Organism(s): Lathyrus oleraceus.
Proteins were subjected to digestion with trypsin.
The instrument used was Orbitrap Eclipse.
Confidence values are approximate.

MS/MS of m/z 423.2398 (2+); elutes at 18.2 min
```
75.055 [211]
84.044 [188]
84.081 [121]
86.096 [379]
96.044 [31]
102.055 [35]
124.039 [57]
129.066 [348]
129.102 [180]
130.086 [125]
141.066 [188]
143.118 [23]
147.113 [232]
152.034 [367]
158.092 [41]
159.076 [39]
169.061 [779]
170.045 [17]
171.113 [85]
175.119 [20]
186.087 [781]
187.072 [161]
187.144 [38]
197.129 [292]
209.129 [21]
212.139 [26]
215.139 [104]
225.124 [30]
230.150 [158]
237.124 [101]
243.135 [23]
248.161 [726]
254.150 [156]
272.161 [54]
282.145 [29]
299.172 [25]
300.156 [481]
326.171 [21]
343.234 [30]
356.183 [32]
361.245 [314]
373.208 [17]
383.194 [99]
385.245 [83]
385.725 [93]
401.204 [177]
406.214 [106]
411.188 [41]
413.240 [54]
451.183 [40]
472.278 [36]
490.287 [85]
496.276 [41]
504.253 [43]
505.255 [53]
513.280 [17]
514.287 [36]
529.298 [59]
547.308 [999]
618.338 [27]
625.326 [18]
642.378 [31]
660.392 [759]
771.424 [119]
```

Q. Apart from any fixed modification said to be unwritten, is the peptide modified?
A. No, nothing to report.

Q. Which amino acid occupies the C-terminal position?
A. K, that is, lysine.

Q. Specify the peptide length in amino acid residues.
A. Number of residues: 8.

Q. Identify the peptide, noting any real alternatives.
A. GQIGEITK - firm, 99%

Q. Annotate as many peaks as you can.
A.
mz,ion
84.044,immonium E-H2O
84.081,immonium K-NH3
86.096,immonium L/I
102.055,immonium E
129.102,y1-H2O
130.086,y1-NH3
143.118,int. IG-CO
147.113,y1
158.092,a2
159.076,int. GE-CO
169.061,b2-NH3
171.113,int. IG
186.087,b2
187.072,int. GE
187.144,int. IT-CO
197.129,int. IT-H2O
215.139,int. IT
225.124,int. EI-H2O
230.150,y2-H2O
243.135,int. EI
248.161,y2
282.145,b3-NH3
299.172,b3
300.156,int. IGE
343.234,y3-H2O
361.245,y3
385.725,y7-H2O^2
401.204,int. GEIT
413.240,int. IGEI
472.278,y4-H2O
490.287,y4
529.298,y5-H2O
547.308,y5
642.378,y6-H2O
660.392,y6
771.424,y7-NH3

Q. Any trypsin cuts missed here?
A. Zero.

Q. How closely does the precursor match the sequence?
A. Theory gives m/z 423.2400; the error is then -0.5 ppm.

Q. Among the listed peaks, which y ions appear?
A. y1, y2, y3, y4, y5 and y6.

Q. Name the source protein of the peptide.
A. Large ribosomal subunit protein uL24c (RPL24, P11893, Pisum sativum), residues 88 to 95; it is shared, with other genes numbering 1.